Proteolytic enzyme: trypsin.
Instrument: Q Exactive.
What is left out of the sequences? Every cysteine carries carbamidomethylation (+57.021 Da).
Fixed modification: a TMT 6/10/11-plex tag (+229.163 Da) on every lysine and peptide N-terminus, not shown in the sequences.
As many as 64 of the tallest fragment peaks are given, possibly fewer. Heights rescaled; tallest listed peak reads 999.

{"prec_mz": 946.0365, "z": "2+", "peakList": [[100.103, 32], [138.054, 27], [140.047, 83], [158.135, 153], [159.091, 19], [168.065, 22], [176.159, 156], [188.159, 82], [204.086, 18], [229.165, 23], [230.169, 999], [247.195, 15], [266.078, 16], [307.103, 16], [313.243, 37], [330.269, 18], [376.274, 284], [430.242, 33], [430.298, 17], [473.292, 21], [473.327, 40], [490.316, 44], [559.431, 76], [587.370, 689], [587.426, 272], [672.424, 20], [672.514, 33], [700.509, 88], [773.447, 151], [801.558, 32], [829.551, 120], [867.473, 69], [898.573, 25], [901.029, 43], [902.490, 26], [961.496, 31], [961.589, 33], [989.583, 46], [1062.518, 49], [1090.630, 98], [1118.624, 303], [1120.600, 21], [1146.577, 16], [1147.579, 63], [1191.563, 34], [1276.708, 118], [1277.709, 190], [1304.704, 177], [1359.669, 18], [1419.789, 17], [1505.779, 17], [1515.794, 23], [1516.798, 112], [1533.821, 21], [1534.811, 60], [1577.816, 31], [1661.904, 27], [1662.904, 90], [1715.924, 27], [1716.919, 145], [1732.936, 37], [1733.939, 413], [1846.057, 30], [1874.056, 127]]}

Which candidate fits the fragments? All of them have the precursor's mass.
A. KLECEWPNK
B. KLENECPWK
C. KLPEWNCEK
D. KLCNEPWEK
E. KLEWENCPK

A, peptide KLECEWPNK. Matched ions (b and y): 14 for A, 7 for B, 5 for C, 5 for D and 8 for E.

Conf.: almost certain
Interpreted peaks:
  230.169 intact tag
  587.370 y3
  1118.624 b5
  376.274 y1
  587.426 b1
  1304.704 b6
  773.447 y4
  829.551 b3
  1276.708 a6
  1090.630 a5
  700.509 b2
  559.431 a1
  1062.518 y6
  989.583 b4
  490.316 y2
  1191.563 y7
  961.589 a4
  672.514 a2
  801.558 a3
  902.490 y5
  1515.794 b8
  473.292 y2-NH3
  159.091 Imm-W